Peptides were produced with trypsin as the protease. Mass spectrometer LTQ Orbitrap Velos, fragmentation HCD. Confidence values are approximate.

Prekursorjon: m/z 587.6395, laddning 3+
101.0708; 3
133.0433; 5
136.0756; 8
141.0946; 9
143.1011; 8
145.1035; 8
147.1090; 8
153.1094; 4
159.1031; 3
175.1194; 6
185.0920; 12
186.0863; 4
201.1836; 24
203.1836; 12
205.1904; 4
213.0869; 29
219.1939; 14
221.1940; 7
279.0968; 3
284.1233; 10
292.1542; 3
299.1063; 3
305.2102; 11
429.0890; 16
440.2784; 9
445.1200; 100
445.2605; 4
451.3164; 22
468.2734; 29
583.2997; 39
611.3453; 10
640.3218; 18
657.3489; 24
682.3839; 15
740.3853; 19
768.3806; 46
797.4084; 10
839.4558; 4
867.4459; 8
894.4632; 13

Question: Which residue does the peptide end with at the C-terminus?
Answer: K = lysine.

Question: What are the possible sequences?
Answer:
#1 [iTRAQ8plex]-YDGQVPDAC[Carbamidomethyl]K[iTRAQ8plex]: firm

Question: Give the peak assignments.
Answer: y1 at 451.3164, y2 at 611.3453, y3 at 682.3839, y4 at 797.4084, y5 at 894.4632, b1 at 468.2734, b2 at 583.2997, b3 at 640.3218, b4 at 768.3806, b5 at 867.4459, a1 at 440.2784, a4 at 740.3853, a5 at 839.4558, PDA internal at 284.1233, imm(Q) at 101.0708, imm(C(cam)) at 133.0433, imm(Y) at 136.0756, cleaved tag at 305.2102

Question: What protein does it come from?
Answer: Voltage-gated potassium channel subunit beta-3 (Kcnab3, Q63494, Rattus norvegicus), residues 296 to 305.

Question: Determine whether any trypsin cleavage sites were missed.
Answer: No site was missed.

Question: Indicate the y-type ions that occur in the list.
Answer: y1, y2, y3, y4 and y5.